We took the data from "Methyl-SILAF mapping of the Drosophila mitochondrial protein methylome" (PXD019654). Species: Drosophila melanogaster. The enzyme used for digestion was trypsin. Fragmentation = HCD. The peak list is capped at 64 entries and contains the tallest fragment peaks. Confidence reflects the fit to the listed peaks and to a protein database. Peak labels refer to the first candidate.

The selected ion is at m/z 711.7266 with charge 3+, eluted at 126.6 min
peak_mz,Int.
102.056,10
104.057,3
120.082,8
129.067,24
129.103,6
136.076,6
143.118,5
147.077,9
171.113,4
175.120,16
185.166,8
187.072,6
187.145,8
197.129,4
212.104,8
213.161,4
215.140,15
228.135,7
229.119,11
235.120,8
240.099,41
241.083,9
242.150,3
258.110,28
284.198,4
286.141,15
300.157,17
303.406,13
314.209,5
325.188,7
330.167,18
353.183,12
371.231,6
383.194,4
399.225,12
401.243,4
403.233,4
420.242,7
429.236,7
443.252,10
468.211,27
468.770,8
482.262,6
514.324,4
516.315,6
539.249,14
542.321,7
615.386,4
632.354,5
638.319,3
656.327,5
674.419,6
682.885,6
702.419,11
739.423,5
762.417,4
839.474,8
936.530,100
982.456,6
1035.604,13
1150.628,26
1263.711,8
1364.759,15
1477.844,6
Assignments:
936.530,y8+
240.099,b2-H2O+
258.110,b2+
468.211,b4-H2O+
1150.628,y10+
330.167,internal-TLD
300.157,internal-IDA
175.120,y1+
286.141,internal-DAV
1364.759,y12+
215.140,internal-IT
539.249,b5-H2O+
1035.604,y9+
399.225,internal-IDAV
353.183,b3-H2O+
702.419,y6+
229.119,internal-ID
102.056,a1+
443.252,internal-ITLD
241.083,b2-NH3+
468.770,y8++
187.145,internal-IT-CO
1263.711,y11+
839.474,y7+
235.120,internal-PH
185.166,internal-VI-CO
429.236,internal-TLDV
420.242,y7++
187.072,internal-DA
682.885,y12++
1477.844,y13+
516.315,y4+
739.423,y13++
314.209,internal-VIT
656.327,b6+
143.118,internal-AV-CO
632.354,y11++
213.161,internal-VI
403.233,y3+
171.113,internal-AV
197.129,internal-VP
284.198,internal-AVI
615.386,y5+
638.319,b6-H2O+
242.150,internal-QI
First choice: EQIDAVITLDVPHSVIIDR
Match confidence: 0.99
Mods: none
Monoisotopic mass: 2132.1477 Da
Precursor error: +4.8 ppm
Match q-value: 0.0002
Measured neutral mass: 2132.158 Da
Order taken from the database: E1-Q2, I3-V6, I17-D18